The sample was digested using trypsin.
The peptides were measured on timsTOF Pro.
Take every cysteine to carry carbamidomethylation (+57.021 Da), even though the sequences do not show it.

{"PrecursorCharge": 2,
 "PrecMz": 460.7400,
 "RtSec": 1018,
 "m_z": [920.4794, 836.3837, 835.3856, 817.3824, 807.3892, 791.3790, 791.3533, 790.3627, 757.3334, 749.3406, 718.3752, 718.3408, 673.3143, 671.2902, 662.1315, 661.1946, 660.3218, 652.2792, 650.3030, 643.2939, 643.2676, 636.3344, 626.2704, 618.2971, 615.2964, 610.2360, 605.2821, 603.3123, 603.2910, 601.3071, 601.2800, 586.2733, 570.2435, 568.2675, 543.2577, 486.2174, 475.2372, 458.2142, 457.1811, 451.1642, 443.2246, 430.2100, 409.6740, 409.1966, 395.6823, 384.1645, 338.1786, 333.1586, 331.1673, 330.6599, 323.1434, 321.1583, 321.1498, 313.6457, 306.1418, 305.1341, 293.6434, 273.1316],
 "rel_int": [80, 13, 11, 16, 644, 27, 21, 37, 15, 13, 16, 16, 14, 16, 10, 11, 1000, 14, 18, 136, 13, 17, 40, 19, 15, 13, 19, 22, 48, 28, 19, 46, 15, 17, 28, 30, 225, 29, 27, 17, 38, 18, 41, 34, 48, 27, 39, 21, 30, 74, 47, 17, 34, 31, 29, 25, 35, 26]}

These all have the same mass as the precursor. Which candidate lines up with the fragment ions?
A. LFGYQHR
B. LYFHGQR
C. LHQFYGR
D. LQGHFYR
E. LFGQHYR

Final answer: E, LFGQHYR. Matched b and y ions stand at 4 for A, 2 for B, 1 for C, 2 for D and 6 for E.

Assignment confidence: almost certain, 99%
Peak identities:
m/z 293.6434: y4-NH3++
m/z 321.1583: y2-NH3
m/z 323.1434: GQH internal
m/z 330.6599: y5++
m/z 338.1786: y2
m/z 395.6823: y6-NH3++
m/z 458.2142: y3-NH3
m/z 475.2372: y3
m/z 586.2733: y4-NH3
m/z 603.2910: y4
m/z 643.2939: y5-NH3
m/z 660.3218: y5
m/z 790.3627: y6-NH3
m/z 807.3892: y6